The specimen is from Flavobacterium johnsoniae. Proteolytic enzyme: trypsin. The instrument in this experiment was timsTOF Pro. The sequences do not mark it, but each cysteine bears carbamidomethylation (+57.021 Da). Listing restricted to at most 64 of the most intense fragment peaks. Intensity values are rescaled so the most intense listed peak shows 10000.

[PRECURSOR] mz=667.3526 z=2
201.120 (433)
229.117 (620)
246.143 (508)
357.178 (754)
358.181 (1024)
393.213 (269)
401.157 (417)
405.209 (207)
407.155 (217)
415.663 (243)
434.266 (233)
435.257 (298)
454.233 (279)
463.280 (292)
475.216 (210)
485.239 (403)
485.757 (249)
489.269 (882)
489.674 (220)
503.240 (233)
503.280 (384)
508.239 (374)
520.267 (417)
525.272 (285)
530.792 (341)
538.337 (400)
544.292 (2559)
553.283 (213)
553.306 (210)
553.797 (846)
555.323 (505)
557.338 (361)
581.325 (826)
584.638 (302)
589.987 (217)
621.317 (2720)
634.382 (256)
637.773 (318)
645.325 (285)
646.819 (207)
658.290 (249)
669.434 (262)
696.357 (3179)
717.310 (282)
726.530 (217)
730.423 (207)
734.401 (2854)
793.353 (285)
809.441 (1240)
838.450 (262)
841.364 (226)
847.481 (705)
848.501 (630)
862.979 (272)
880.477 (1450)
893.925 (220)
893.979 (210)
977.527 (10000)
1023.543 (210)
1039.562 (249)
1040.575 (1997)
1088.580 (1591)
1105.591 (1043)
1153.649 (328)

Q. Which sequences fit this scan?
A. DIQPAIDFSSIK (confident)

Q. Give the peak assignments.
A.
y4	434.266
y5	581.325
y6	696.357
y7	809.441
y8	880.477
y9	977.527
y9++	489.269
y10	1105.591
y10++	553.306
b2	229.117
b3	357.178
b4	454.233
b5	525.272
y10-NH3	1088.580
y10-H2O++	544.292
b5-NH3	508.239
b6-NH3	621.317
a2	201.120

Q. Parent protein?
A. Outer membrane receptor for ferrienterochelin and colicins (SAMN05444388_103236, A0A1M5KW87), residues 646 to 657.

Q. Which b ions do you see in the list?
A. b2, b3, b4 and b5.